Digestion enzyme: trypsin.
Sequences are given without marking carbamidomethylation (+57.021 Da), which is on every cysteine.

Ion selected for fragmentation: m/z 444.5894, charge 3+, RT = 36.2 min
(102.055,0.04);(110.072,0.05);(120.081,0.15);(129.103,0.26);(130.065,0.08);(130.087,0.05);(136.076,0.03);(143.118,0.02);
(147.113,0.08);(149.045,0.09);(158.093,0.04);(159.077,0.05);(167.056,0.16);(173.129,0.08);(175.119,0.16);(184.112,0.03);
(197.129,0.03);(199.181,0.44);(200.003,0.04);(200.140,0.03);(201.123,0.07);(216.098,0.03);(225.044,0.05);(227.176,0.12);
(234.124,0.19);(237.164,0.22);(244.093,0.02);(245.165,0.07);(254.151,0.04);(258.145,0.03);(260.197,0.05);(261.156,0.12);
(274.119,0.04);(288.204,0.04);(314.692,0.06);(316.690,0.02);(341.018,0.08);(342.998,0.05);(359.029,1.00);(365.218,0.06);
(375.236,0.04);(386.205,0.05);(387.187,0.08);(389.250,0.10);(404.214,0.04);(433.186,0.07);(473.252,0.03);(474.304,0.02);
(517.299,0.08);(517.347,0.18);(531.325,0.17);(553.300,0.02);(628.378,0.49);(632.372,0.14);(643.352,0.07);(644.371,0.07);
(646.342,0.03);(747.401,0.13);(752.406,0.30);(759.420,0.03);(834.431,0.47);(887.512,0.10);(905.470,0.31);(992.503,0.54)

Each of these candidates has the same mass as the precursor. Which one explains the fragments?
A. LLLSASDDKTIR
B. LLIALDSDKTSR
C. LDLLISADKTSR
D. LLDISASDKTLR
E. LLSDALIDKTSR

Select A (LLLSASDDKTIR). Matched b and y ions per candidate: 12 for A, 4 for B, 1 for C, 8 for D and 3 for E.

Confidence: 0.99
Identified fragments: 175.12: y1, 288.20: y2, 389.25: y3, 517.35: y4, 632.37: y5, 316.69: y5++, 747.40: y6, 834.43: y7, 905.47: y8, 992.50: y9, 553.30: y10++, 227.18: b2, 158.09: y1-NH3, 199.18: a2